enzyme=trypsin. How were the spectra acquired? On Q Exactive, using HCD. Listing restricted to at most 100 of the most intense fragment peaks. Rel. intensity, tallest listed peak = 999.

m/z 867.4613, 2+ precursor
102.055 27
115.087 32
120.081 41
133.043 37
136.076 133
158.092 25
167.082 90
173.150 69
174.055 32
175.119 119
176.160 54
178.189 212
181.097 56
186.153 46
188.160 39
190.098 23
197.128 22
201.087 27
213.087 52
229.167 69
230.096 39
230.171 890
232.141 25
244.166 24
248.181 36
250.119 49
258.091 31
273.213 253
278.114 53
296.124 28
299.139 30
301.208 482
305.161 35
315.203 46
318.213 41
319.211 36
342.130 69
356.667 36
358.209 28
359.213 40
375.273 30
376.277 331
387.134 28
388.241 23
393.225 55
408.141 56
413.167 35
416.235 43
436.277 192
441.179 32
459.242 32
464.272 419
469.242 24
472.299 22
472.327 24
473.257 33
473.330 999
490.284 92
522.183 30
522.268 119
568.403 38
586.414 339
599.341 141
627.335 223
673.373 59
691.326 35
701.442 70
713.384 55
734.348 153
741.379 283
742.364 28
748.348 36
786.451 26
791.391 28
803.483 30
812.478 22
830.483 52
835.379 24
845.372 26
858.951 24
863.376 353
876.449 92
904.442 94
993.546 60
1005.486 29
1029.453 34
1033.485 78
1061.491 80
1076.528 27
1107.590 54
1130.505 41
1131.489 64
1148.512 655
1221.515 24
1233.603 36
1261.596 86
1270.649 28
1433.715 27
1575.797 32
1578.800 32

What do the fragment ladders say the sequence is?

The precursor appears at m/z 867.4613 with charge 2+; its neutral mass is 1732.908 Da.

The y series goes from the C-terminus, and its starting value is water plus a proton (19.018):
y1 376.277: +357.259 = K(+229.16)
y2 473.330: +97.053 = P
y3 586.414: +113.084 = L/I
y4 701.442: +115.028 = D
y5 830.483: +129.041 = E
y6 993.546: +163.063 = Y
y7 1107.590: +114.044 = N
y8 1270.649: +163.059 = Y
y9 1433.715: +163.066 = Y
Gap from the last y ion to MH+: 300.20 = A with the terminal +229.16

Series: b; read from: N-terminus; start: a proton (1.007):
b1 301.208: +300.201 = A with the terminal +229.16
b2 464.272: +163.064 = Y
b3 627.335: +163.063 = Y
b4 741.379: +114.044 = N
b5 904.442: +163.063 = Y
b6 1033.485: +129.043 = E
b7 1148.512: +115.027 = D
b8 1261.596: +113.084 = L/I
How far from the last b ion to MH+ minus water? 454.31 = possibly K(+229.16) + P (order not shown)

The peptide matched here is [+229.1629]-AYYNYEDLPK[+229.1629]; its mass is calculated as 1732.908 Da. Note that the steps do not separate L from I.

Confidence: near certain, 99%
Annotation:
  376.277 y1
  473.330 y2
  586.414 y3
  701.442 y4
  830.483 y5
  993.546 y6
  1107.590 y7
  1270.649 y8
  1433.715 y9
  301.208 b1
  464.272 b2
  627.335 b3
  741.379 b4
  904.442 b5
  1033.485 b6
  1148.512 b7
  1261.596 b8
  568.403 y3-18
  812.478 y5-18
  1130.505 b7-18
  1131.489 b7-17
  273.213 a1
  436.277 a2
  599.341 a3
  713.384 a4
  876.449 a5
  1005.486 a6
  1233.603 a8
  858.951 parent-17(2+)
  250.119 internal YN-28
  278.114 internal YN
  408.141 internal YED
  441.179 internal YYN
  522.183 internal NYED
  102.055 imm E
  136.076 imm Y
  230.171 intact tag